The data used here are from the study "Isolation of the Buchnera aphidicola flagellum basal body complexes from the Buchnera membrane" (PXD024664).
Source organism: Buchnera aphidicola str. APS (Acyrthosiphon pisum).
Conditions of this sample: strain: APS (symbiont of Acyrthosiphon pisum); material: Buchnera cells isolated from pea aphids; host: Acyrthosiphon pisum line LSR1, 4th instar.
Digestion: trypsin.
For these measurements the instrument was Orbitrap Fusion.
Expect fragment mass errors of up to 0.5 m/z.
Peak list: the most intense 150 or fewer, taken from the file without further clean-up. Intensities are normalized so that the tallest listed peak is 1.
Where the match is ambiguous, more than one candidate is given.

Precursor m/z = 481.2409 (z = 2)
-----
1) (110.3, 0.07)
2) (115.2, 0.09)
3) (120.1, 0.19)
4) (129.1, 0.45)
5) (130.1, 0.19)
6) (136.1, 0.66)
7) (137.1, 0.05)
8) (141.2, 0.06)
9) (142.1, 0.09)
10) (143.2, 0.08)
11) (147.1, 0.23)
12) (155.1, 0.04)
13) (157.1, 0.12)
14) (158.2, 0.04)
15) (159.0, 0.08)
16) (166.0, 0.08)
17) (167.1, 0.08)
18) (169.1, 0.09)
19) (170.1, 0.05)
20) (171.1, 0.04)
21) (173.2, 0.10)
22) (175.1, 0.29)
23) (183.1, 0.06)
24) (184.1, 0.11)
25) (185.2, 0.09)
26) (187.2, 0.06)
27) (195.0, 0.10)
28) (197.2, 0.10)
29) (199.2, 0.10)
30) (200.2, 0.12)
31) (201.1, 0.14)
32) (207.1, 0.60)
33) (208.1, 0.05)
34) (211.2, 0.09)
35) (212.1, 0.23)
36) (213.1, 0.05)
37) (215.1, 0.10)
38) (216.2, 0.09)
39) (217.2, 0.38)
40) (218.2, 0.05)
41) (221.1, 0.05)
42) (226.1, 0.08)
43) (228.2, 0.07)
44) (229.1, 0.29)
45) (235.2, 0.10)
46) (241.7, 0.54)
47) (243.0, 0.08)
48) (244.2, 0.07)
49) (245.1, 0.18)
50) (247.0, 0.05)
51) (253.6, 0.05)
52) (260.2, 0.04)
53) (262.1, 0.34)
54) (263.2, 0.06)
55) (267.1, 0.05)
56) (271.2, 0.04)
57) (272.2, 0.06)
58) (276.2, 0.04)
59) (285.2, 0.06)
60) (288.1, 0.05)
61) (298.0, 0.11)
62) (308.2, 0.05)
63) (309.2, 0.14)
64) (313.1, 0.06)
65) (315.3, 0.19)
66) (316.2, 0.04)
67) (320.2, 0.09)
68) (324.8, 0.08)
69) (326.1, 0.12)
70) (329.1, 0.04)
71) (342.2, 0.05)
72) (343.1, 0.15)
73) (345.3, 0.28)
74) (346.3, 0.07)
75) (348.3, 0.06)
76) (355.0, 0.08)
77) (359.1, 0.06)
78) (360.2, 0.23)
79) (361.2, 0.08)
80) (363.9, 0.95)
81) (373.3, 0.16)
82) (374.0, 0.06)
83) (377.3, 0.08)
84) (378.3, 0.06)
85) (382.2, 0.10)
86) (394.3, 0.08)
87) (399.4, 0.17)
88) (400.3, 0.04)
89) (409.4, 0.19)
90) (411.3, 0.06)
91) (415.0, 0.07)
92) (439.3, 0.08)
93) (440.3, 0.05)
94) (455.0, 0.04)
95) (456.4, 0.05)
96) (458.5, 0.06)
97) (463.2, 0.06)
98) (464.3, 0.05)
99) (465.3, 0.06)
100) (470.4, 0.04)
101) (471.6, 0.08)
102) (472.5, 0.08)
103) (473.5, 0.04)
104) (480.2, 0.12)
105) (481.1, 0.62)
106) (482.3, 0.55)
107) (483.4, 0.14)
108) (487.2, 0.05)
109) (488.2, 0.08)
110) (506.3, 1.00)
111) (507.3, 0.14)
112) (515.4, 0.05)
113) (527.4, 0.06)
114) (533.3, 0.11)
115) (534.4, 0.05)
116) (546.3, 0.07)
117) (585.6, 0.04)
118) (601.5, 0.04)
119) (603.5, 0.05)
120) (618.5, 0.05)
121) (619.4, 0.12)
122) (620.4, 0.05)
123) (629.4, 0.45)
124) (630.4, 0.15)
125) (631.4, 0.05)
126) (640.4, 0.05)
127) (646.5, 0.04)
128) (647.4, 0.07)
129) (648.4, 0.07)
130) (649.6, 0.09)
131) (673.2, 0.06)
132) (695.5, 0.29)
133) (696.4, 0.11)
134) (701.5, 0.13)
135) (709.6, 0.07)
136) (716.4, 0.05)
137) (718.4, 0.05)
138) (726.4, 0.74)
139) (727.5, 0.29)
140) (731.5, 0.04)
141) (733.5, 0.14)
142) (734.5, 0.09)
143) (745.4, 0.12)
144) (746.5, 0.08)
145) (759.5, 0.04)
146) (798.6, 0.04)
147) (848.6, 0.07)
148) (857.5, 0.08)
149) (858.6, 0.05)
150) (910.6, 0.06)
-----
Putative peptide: NNNIPFDK 0.99
Molecular formula: C42H64N12O14 | Bonds covered: 6 of 7 | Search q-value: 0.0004 | From protein: Phosphoenolpyruvate-protein phosphotransferase (ptsI, Q9WXI6) | Measured neutral mass: 960.467 Da | Order not fixed by the main ion series: none
Fragment ions: 120.1 immonium F, 129.1 y1-H2O, 147.1 y1, 201.1 a2, 212.1 b2-NH3, 229.1 b2, 245.1 y2-NH3, 262.1 y2, 326.1 b3-NH3, 343.1 b3, 409.4 y3, 472.5 p-H2O^2, 506.3 y4, 507.3 y4+i, 619.4 y5, 620.4 y5+i, 716.4 y6-NH3, 733.5 y6